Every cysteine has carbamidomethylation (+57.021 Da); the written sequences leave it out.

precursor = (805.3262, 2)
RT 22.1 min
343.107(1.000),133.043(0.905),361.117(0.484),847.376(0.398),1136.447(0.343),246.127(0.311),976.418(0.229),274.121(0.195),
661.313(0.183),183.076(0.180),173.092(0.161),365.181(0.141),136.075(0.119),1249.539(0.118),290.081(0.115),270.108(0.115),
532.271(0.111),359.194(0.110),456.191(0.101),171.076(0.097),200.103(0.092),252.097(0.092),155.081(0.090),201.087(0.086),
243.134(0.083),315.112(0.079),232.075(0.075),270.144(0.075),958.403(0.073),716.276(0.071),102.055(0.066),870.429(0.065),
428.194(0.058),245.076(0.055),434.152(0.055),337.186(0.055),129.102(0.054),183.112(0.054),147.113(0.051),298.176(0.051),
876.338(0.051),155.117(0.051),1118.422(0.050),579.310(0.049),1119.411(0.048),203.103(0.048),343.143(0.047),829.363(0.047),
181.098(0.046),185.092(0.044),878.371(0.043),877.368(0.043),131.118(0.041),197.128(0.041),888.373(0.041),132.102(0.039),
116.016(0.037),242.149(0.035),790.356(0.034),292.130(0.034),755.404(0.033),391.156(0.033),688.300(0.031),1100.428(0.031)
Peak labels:
mz,ion
102.055,a(1)
132.102,y(1)
133.043,immonium C(cam)
173.092,a(2)
183.076,b(2)-H2O
201.087,b(2)
232.075,internal AC
243.134,y(2)-H2O
245.076,internal DE
246.127,internal CL-CO
274.121,internal CL
290.081,internal CE
343.107,b(3)-H2O
361.117,b(3)
434.152,internal CLC
456.191,b(4)-H2O
532.271,y(4)
661.313,y(5)
790.356,y(6)
829.363,y(7)-H2O
847.376,y(7)
958.403,y(8)-H2O
976.418,y(8)
1136.447,y(9)
1249.539,y(10)
Interpretation: EACLCEGEERDEL 99%
PTMs: only the fixed ones
Mass error: -1.1 ppm
Explained intensity: 70%
Cleavages seen: 9 of 12
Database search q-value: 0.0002

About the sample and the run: The biological material was derived from Salmo salar. Sample details: material: blood serum. Proteins were proteolysed with trypsin. The spectra come from Q Exactive, and fragmentation was by HCD.